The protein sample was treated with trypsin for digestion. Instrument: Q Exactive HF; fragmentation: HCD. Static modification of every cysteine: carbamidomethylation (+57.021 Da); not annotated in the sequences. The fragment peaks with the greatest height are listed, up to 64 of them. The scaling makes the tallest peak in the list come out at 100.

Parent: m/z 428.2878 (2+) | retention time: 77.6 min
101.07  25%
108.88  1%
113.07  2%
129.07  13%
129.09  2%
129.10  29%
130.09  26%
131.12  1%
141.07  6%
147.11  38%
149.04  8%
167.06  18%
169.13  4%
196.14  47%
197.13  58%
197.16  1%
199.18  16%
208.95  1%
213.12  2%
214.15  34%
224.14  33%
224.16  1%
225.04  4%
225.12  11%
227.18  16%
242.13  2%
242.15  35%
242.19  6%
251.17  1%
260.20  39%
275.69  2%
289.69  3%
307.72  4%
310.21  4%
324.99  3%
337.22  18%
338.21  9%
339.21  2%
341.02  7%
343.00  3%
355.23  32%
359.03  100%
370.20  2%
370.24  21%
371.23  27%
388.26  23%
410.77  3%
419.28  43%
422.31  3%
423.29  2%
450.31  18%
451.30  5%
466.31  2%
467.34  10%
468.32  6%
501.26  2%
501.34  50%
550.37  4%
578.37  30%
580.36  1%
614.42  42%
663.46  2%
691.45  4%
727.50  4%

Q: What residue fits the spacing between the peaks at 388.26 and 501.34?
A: The spacing comes out at 113.08. That corresponds to leucine or isoleucine (L/I), residue mass 113.08.

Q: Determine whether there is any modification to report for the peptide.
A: Nope.

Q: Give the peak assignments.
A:
mz,ion
147.11,y1+ +K
260.20,y2+ +I
388.26,y3+ +Q
501.34,y4+ +L
251.17,y4++
614.42,y5+ +L
307.72,y5++
727.50,y6+ +L
242.15,b2+ +QL
355.23,b3+ +L
468.32,b4+ +L
129.10,y1-H2O+
130.09,y1-NH3+
242.19,y2-H2O+
370.24,y3-H2O+
371.23,y3-NH3+
224.14,b2-H2O+
225.12,b2-NH3+
337.22,b3-H2O+
338.21,b3-NH3+
450.31,b4-H2O+
578.37,b5-H2O+
691.45,b6-H2O+
101.07,a1+
214.15,a2+
419.28,precursor-H2O++
199.18,int. LL-CO
227.18,int. LL

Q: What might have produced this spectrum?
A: QLLLQIK (0.99)

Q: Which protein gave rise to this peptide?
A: Cilia- and flagella-associated protein 45 (CFAP45, A8I9E8), residues 468 to 474.